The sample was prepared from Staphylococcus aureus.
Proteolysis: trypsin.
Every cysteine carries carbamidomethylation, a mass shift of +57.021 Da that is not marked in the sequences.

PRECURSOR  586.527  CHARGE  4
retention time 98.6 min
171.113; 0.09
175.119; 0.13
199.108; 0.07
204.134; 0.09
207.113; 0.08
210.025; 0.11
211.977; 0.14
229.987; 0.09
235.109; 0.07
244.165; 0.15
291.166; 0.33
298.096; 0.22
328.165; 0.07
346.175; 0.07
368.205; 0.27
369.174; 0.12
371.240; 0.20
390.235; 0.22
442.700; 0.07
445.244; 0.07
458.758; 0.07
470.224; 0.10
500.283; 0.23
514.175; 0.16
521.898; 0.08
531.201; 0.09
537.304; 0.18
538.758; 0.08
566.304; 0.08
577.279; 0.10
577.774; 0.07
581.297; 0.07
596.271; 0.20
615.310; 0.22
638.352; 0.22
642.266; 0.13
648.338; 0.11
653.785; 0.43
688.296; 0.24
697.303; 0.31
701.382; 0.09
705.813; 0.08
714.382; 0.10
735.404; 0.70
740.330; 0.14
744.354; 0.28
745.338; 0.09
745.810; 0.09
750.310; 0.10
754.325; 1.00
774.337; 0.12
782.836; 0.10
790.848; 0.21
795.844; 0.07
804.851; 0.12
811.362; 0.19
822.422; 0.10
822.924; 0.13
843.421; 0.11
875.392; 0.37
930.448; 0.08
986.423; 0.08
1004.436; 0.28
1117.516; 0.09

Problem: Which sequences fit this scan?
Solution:
- AYRDEDRVADDSNTPTFVSGK - 99%

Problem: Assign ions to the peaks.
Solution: 171.113 -> int(VA), 199.108 -> int(TP), 204.134 -> y2, 207.113 -> a2, 235.109 -> b2, 291.166 -> y3, 328.165 -> int(PTF-H2O), 346.175 -> int(PTF), 368.205 -> y7 2+, 390.235 -> y4, 445.244 -> int(PTFV), 537.304 -> y5, 538.758 -> b9 2+, 596.271 -> b10 2+, 638.352 -> y6, 653.785 -> b11 2+, 688.296 -> b12-H2O 2+, 697.303 -> b12 2+, 735.404 -> y7, 745.810 -> b13-NH3 2+, 750.310 -> b6, 754.325 -> b13 2+, 795.844 -> b14-H2O 2+, 804.851 -> b14 2+
Likely interfering peptide: HCSEKIEMEDEPVR, 3+, precursor 586.93. Ions: 175.119 -> y1, 298.096 -> b2, 371.240 -> y3, 500.283 -> y4, 514.175 -> b4, 615.310 -> y5, 642.266 -> b5, 744.354 -> y6, 875.392 -> y7, 1004.436 -> y8, 1117.516 -> y9